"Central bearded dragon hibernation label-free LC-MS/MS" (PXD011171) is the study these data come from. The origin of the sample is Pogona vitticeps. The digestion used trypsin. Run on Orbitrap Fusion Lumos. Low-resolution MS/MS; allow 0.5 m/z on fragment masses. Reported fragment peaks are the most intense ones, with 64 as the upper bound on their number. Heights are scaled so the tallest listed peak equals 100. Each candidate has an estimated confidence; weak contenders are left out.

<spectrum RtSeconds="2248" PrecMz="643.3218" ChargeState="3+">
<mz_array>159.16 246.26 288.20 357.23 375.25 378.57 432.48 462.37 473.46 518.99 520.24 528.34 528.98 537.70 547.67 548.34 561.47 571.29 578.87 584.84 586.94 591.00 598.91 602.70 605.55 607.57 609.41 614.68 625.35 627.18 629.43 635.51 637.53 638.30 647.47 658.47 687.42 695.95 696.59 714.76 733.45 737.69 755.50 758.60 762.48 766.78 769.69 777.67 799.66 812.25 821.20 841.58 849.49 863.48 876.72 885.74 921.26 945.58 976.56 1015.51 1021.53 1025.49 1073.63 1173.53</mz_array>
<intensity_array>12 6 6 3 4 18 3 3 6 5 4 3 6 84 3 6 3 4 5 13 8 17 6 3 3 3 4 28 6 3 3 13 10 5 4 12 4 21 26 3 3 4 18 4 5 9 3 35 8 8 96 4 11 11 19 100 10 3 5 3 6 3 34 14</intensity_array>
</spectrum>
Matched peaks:
mz,ion
246.26,y2 +AR
462.37,y4 +SE
561.47,y5 +V
658.47,y6 +P
755.50,y7 +P
378.57,y7++
695.95,y12++
821.20,y14++ +SY
885.74,y15++ +E
591.00,y15+++
921.26,y16++ +A
159.16,b2 +SA
288.20,b3 +E
1173.53,b10
812.25,y14-H2O++
876.72,y15-H2O++
614.68,y11++ or y16+++
777.67,y13++ or b14++
637.53,parent-H2O+++
Hits:
1. SAESYYSTRKPPVSEAR: 0.99
Molecular formula: C83H130N24O29
Calculated mass: 1926.9436 Da
Bonds covered: 9 of 16
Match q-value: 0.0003
Protein match: Centrosomal protein of 170 kDa protein B isoform X1 (CEP170B, A0ABM5FBR9)
Protein positions: 1260-1276
Organism: Pogona vitticeps
Stretches of unproven order: S4-Y5, Y6-K10, S14-E15, A16-R17